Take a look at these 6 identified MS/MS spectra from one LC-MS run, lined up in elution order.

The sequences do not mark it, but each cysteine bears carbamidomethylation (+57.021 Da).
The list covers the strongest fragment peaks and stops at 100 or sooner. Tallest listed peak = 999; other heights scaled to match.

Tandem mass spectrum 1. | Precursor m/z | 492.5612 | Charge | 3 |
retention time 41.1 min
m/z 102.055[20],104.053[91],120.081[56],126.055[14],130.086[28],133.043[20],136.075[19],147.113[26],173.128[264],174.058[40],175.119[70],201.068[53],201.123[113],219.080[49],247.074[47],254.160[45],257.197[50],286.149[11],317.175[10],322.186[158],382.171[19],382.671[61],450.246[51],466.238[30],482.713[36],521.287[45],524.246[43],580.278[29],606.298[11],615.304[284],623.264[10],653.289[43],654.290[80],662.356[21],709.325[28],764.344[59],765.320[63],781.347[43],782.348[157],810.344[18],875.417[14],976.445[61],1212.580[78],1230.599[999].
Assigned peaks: 175.12 y1 +R | 450.25 y3 +FQ | 521.29 y4 +A | 976.45 y8 | 615.30 y10++ +PR | 247.07 b2 +MD | 286.15 y2-NH3 | 1212.58 y10-NH3 | 606.30 y10-H2O++ | 219.08 a2 | 466.24 internal-DPRP | 709.33 internal-PRPDNE | 102.06 immonium E | 104.05 immonium M | 120.08 immonium F
Proposed sequence: MDPRPDNEAFQR [0.90]
Mass error: -0.4 ppm
Neutral mass: 1474.662 Da
Residues whose order the peaks leave open: M1-D2, P3-R4, P5-E8, F10-Q11

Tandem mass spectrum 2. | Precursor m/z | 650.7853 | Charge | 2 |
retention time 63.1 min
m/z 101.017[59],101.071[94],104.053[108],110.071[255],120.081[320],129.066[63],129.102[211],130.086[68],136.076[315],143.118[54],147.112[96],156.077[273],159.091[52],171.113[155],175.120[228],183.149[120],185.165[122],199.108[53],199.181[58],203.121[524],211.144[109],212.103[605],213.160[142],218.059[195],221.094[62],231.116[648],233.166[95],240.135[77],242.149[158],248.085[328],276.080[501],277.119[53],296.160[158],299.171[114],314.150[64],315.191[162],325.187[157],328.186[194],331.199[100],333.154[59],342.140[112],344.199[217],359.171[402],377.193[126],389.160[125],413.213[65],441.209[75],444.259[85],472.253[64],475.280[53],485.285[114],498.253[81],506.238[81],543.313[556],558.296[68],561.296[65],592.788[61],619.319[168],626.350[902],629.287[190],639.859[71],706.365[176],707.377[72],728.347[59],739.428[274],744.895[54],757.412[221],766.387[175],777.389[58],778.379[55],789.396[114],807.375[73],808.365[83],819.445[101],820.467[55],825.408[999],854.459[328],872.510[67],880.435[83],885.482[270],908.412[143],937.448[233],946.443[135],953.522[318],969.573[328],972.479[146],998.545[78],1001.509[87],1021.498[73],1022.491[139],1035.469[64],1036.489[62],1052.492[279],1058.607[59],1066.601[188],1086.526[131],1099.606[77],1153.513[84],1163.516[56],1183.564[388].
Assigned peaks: 175.12 y1 +R | 377.19 y3 +AM | 506.24 y4 +E | 619.32 y5 +L | 766.39 y6 +F | 880.44 y7 +N | 937.45 y8 +G | 1052.49 y9 +D | 1153.51 y10 +T | 1035.47 y9-NH3 | 221.09 a2 | 104.05 immonium M | 120.08 immonium F
Proposed sequence: M(+15.99)TDGNFLEAMR [0.90]
Mass error: -2.1 ppm
Neutral mass: 1299.556 Da
Residues whose order the peaks leave open: A9-M10

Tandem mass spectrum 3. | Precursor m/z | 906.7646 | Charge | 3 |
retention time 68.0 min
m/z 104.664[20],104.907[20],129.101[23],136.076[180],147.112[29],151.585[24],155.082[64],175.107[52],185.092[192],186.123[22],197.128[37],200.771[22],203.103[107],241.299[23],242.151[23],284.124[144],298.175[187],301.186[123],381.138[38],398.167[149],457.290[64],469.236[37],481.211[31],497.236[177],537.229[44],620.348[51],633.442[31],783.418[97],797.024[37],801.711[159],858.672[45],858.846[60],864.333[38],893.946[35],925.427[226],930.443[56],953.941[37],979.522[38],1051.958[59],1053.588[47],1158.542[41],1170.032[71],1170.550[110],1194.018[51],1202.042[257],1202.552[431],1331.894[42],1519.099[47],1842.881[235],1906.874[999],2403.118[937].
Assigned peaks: 147.11 y1 +K | 301.19 y3 +PG | 457.29 y4 +R | 620.35 y5 +Y | 783.42 y6 +Y | 930.44 y7 +M(+15.99) | 1158.54 y9 +DL | 925.43 y15++ | 1906.87 y16 +G | 953.94 y16++ | 2403.12 y21 | 1202.04 y21++ | 203.10 b2 +TT | 129.10 y1-H2O | 186.12 y2-H2O | 1842.88 y16-CH4SO | 185.09 b2-H2O | 298.18 b3-H2O | 175.11 a2 | 155.08 internal-PG | 284.12 internal-PGE | 398.17 internal-PGEN | 497.24 internal-PGENV | 136.08 immonium Y | 1202.55 y21++ M+1
Proposed sequence: TTIPGENVGPGPNYYDLM(+15.99)YYRPGK [0.90]
Mass error: -2.8 ppm
Neutral mass: 2717.272 Da
Residues whose order the peaks leave open: P4-V8, P10-Y15, D16-L17, P22-G23

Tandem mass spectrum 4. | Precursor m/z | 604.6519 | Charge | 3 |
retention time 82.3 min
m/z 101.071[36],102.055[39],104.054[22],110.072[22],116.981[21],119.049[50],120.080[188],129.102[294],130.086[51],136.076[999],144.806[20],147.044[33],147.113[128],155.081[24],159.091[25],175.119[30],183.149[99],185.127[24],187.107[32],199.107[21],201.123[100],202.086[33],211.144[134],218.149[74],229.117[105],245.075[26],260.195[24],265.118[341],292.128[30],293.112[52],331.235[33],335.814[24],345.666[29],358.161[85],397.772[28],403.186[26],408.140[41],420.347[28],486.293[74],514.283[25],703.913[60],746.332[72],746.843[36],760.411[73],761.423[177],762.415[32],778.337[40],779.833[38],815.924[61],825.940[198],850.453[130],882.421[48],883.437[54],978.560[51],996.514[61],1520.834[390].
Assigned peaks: 147.11 y1 +K | 218.15 y2 +A | 331.24 y3 +L | 850.45 y7 | 978.56 y8 +K | 760.41 y13++ | 293.11 b2 +YE | 408.14 b3 +D | 129.10 y1-H2O | 130.09 y1-NH3 | 201.12 y2-NH3 | 815.92 y14-H2O++ | 265.12 a2 | 185.13 internal-AL | 229.12 internal-DL | 245.08 internal-ED | 292.13 internal-YQ | 358.16 internal-EDL | 101.07 immonium Q | 102.06 immonium E | 136.08 immonium Y
Proposed sequence: YEDLEALKDLYQLAK [0.99]
Mass error: -0.8 ppm
Neutral mass: 1810.934 Da
Residues whose order the peaks leave open: Y1-E2, L4-L7, D9-Q12

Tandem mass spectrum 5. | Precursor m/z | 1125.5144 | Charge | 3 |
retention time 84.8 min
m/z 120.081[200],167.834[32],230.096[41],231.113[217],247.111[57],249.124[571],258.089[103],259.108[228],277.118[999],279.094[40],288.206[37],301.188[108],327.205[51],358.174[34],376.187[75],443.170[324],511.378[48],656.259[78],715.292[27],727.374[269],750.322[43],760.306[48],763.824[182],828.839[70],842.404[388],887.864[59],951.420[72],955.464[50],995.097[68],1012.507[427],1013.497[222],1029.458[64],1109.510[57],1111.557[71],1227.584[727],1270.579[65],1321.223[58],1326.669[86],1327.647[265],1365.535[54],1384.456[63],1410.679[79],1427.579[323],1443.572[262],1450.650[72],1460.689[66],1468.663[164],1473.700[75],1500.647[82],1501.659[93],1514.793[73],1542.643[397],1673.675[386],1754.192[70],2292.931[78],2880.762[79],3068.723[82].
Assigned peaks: 288.21 y2 +LR | 727.37 y5 +FEY | 842.40 y6 +D | 1012.51 y8 +GI | 1326.67 y11 +VTN | 1473.70 y12 +M(+15.99) | 277.12 b2 +EF | 376.19 b3 +V | 951.42 b16++ | 1270.58 y21-NH3++ | 259.11 b2-H2O | 358.17 b3-H2O | 249.12 a2 | 230.10 internal-PC-CO | 247.11 internal-VM(+15.99) | 258.09 internal-PC | 443.17 internal-PCGQ | 120.08 immonium F
Proposed sequence: EFVPCGQWM(+15.99)HIDATNVM(+15.99)VTNGIDFEYLR [0.90]
Mass error: +0.2 ppm
Neutral mass: 3373.521 Da
Residues whose order the peaks leave open: E1-F2, P4-V16, V18-N20, G21-I22, F24-Y26, L27-R28

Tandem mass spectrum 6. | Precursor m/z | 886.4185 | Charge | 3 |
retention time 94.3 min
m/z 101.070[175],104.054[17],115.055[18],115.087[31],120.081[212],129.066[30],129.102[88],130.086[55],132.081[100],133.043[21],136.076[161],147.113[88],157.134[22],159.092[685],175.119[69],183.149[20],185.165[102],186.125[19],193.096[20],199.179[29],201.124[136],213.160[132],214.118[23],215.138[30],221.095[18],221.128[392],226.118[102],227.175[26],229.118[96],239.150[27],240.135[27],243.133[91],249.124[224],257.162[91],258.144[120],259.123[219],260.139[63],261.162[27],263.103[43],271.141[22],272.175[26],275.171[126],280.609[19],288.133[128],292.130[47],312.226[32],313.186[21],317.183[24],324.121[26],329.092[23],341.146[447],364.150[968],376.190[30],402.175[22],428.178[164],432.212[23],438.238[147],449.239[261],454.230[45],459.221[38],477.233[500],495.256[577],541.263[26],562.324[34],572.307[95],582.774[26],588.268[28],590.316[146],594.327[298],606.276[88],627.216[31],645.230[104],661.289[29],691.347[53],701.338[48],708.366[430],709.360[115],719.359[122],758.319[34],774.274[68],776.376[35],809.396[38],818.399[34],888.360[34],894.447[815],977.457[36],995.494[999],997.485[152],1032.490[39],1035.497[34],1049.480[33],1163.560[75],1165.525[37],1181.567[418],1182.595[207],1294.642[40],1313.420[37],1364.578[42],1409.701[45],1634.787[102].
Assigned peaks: 147.11 y1 +K | 275.17 y2 +Q | 438.24 y3 +Y | 495.26 y4 +G | 594.33 y5 +V | 708.37 y6 +N | 894.45 y7 +W | 995.49 y8 +T | 1181.57 y9 +W | 1294.64 y10 +L | 1409.70 y11 +D | 1634.79 y13 +PQ | 249.12 b2 +TF | 364.15 b3 +D | 477.23 b4 +I | 590.32 b5 +I | 719.36 b6 +E | 776.38 b7 +G | 129.10 y1-H2O | 130.09 y1-NH3 | 257.16 y2-H2O | 258.14 y2-NH3 | 691.35 y6-NH3 | 1163.56 y9-H2O | 582.77 y9-NH3++ | 809.40 y13-NH3++ | 459.22 b4-H2O | 572.31 b5-H2O | 221.13 a2 | 449.24 a4 | 562.32 a5 | 186.13 internal-NV-CO | 199.18 internal-II-CO | 201.12 internal-DI-CO | 214.12 internal-NV | 215.14 internal-IE-CO | 226.12 internal-PQ | 227.18 internal-II | 229.12 internal-DI | 243.13 internal-IE | 260.14 internal-WT-CO | 263.10 internal-FD | 271.14 internal-NVG | 288.13 internal-WT | 292.13 internal-YQ | 341.15 internal-PQD | 402.18 internal-TWN | 428.18 internal-SPQD | 454.23 internal-PQDL | 101.07 immonium Q | 120.08 immonium F | 133.04 immonium C(cam) | 136.08 immonium Y | 159.09 immonium W
Proposed sequence: TFDIIEGCSPQDLWTWNVGYQK [0.99]
Mass error: +2.6 ppm
Neutral mass: 2656.234 Da
Residues whose order the peaks leave open: T1-F2, C8-S9, P10-Q11

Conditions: The sample under study is from Drosophila melanogaster. Conditions of this sample: strain: w1118; material: sperm from seminal vesicles; time: 7 days old; medium: cornmeal medium. The digest was prepared with trypsin. Instrument for these spectra: Q Exactive.